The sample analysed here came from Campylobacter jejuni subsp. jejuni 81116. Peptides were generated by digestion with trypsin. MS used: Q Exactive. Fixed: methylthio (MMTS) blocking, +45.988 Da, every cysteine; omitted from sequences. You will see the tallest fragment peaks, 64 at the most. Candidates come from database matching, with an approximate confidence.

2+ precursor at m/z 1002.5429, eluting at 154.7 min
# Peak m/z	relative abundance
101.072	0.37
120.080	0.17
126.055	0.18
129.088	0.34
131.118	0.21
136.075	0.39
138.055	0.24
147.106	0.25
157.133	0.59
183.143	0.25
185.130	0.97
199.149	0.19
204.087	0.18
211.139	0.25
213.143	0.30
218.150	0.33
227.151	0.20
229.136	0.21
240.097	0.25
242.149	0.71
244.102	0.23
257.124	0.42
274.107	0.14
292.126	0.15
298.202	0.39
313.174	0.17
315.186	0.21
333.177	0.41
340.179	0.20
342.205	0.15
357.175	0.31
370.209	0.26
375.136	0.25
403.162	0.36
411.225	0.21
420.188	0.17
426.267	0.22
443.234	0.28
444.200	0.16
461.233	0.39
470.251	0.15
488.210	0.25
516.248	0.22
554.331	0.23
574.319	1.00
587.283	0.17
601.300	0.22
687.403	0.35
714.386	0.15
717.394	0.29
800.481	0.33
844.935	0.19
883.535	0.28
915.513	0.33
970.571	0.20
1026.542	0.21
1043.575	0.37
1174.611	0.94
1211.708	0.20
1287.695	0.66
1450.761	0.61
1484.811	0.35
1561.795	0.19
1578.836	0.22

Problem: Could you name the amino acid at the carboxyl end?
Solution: Lysine, i.e. K.

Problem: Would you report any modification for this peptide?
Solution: No, nothing to report.

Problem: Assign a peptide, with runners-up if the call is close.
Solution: ALIQQYIMQDLILQDAK, 85%; else ALLQQYIMQDLILQDAK, 10%
The sequence fits with Ile and with Leu.

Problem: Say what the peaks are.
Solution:
mz,ion
218.150,y2
333.177,y3
461.233,y4
574.319,y5
687.403,y6
800.481,y7
915.513,y8
1043.575,y9
1174.611,y10
1287.695,y11
1450.761,y12
1578.836,y13
185.130,b2
426.267,b4
554.331,b5
717.394,b6
1026.542,y9-NH3
1561.795,y13-NH3
844.935,y14-H2O++
157.133,a2
242.149,int. IQ
257.124,int. QQ
292.126,int. QY
357.175,int. QDL
370.209,int. IQQ
420.188,int. QQY
101.072,immonium Q
136.075,immonium Y

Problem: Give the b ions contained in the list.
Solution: b2, b4, b5 and b6.

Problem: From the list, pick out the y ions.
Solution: y2, y3, y4, y5, y6, y7, y8, y9, y10, y11, y12 and y13.

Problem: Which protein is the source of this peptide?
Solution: Putative peptidyl-prolyl cis-trans isomerase Cbf2 (cbf2, Q0PAS1), residues 60 to 76.